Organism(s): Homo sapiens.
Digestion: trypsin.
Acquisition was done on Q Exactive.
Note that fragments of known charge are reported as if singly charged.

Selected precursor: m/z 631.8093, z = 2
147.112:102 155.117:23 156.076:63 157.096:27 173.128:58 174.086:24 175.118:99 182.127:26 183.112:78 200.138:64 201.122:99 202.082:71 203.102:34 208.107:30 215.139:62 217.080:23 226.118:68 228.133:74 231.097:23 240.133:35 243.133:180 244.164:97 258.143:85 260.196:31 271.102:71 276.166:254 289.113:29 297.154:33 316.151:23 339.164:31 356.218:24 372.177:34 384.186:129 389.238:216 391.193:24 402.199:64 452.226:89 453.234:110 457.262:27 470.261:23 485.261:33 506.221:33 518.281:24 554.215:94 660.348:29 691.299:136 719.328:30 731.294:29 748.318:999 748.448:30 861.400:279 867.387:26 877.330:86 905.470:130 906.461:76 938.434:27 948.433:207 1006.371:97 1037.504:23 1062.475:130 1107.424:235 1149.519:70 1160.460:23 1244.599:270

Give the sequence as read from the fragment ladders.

Taking the precursor at m/z 631.8093 with its charge of 2+, we get a neutral mass of 1261.604 Da.

y ladder from the C-terminus, baseline water + proton = 19.018:
y1 175.118: +156.100 = R
y2 276.166: +101.048 = T
y3 391.193: +115.027 = D
y4 506.221: +115.028 = D
y6 691.299: +185.078 = tentatively A + N, or G + Q, order unknown
y7 748.318: +57.019 = G
y8 861.400: +113.082 = L/I
y9 948.433: +87.033 = S
y10 1062.475: +114.042 = N
y11 1149.519: +87.044 = S
Gap between the last y ion and the whole peptide (MH+): 113.09 = L/I

In the b series, reading runs from the N-terminus and begins at a proton (1.007):
b2 201.122: +200.115 = tentatively L/I + S, or T + V, order unknown
b4 402.199: +201.077 = tentatively N + S, order unknown

Result: LSNSLG[gap 185.078]DDTR, incomplete where a mass is shown. L stands for leucine or isoleucine, which have the same mass.

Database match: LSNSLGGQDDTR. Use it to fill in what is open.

185.078 = GQ (calculated 185.080)
Calculated mass 1261.590 Da; observed 1261.604 Da.

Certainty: 0.90
What each peak is:
mz,ion
173.128,a2
174.086,internal SN-CO
175.118,y1
183.112,b2-H2O
201.122,b2
202.082,internal SN
217.080,internal DT
228.133,internal LGG
240.133,internal SLG-H2O
258.143,internal SLG
271.102,internal SNS-H2O
276.166,y2
289.113,internal SNS
297.154,b3-H2O
384.186,b4-H2O
391.193,y3
402.199,b4
506.221,y4
691.299,y6
731.294,y7-NH3
748.318,y7
861.400,y8
948.433,y9
1062.475,y10
1149.519,y11